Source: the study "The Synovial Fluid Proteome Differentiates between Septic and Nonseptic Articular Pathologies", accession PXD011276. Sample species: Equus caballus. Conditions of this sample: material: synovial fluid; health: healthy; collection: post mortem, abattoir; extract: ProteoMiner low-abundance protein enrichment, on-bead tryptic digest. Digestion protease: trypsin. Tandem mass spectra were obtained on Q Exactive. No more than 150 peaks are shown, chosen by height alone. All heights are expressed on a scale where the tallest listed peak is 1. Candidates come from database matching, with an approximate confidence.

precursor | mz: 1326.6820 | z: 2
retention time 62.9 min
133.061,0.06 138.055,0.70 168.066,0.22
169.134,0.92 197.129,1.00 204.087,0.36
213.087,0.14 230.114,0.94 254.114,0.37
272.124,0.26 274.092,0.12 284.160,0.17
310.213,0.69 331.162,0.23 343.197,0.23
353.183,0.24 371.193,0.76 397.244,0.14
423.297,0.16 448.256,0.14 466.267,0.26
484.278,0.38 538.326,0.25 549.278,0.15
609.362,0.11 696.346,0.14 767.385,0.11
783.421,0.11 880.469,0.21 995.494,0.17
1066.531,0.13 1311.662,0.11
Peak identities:
y1: 133.061
y2: 230.114
y3: 331.162
y12: 1311.662
b3: 272.124
b4: 371.193
b5: 484.278
b8: 783.421
y2-NH3: 213.087
b3-H2O: 254.114
b4-H2O: 353.183
b5-H2O: 466.267
a4: 343.197
internal SPV: 284.160
internal PVI: 310.213
internal SPVI: 397.244
internal PVII: 423.297
internal PVIID: 538.326
internal PSNLH: 549.278
internal PVIIDA: 609.362
internal PSNLHF: 696.346
Plausible peptides:
  SSPVIIDASTAIDAPSNLHFLATTPN	good, 90%
Elemental formula: C117H186N30O40 | Mass error: +2.0 ppm | Bonds covered: 8 of 25 | Species: Equus caballus | Observed mass: 2651.349 Da | Peptide ends: one end was not made by the enzyme | Residues whose order the peaks leave open: S1-P3, I6-A8, S9-A14, P15-T23